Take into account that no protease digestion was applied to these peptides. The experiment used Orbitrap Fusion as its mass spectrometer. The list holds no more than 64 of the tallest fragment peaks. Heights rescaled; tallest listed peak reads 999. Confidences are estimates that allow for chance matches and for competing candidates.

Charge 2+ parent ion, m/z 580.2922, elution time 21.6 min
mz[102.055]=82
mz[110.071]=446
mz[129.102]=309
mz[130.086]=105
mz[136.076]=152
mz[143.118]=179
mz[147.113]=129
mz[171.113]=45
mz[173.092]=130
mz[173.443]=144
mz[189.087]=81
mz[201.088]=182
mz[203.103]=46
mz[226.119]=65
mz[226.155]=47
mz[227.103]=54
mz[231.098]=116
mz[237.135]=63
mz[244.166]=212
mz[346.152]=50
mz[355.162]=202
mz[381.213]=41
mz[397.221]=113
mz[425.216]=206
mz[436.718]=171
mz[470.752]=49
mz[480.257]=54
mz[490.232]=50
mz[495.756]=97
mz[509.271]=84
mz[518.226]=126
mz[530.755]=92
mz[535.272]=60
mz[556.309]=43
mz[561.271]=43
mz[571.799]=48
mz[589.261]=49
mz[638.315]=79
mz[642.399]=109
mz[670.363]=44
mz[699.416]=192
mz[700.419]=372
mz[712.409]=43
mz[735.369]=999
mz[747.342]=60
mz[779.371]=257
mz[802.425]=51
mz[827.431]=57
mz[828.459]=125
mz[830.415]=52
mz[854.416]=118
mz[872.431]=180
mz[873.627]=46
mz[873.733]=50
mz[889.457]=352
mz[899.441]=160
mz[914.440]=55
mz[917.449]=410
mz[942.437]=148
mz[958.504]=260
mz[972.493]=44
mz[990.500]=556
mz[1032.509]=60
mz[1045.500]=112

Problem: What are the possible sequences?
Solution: STVHPEQYAK
Match probability: 0.99

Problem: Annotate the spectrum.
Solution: 147.113 y1, 381.213 y3, 509.271 y4, 638.315 y5, 735.369 y6, 872.431 y7, 436.718 y7 2+, 189.087 b2, 425.216 b4, 779.371 b7, 942.437 b8, 129.102 y1-H2O, 130.086 y1-NH3, 854.416 y7-H2O, 397.221 a4, 914.440 a8, 355.162 internal PEQ, 518.226 internal PEQY, 589.261 internal PEQYA, 102.055 immonium E, 110.071 immonium H, 136.076 immonium Y
Probably mixed in: AVYDRPGASPK, 2+, precursor 580.81. Ions: 171.113 b2, 244.166 y2, 556.309 y6, 712.409 y7, 830.415 b8, 917.449 b9, 990.500 y9